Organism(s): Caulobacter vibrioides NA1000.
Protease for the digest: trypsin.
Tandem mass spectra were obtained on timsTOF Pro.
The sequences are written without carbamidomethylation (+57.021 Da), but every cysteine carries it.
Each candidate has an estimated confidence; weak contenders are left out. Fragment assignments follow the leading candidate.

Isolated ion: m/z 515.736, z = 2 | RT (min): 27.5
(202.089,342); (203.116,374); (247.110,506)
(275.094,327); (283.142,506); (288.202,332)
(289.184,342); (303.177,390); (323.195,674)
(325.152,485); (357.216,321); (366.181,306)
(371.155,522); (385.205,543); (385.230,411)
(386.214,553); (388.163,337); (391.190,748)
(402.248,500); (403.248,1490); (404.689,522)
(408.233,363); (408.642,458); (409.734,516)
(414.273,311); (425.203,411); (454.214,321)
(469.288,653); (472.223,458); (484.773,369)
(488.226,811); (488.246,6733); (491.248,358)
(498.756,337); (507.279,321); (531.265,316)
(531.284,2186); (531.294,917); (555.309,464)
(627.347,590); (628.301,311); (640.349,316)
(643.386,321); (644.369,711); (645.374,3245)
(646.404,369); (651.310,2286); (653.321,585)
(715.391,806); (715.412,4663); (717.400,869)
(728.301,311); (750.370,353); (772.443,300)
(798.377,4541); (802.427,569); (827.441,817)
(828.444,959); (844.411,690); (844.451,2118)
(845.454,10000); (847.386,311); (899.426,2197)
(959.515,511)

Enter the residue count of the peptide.
Its length is 8 residues.

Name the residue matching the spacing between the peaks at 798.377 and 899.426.
The spacing comes out at 101.049. That corresponds to threonine (T), residue mass 101.048.

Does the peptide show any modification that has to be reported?
No, none.

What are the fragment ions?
{"y3": 391.190, "y4": 488.246, "y5": 651.310, "y6": 798.377, "y7": 899.426}

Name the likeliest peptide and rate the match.
1. MTFYPTDR 99%
Probable second peptide in the scan: AIEALEQVR (2+), giving b4 385.205, y3 402.248, y4 531.284, y5 644.369, y6 715.412, y7 844.451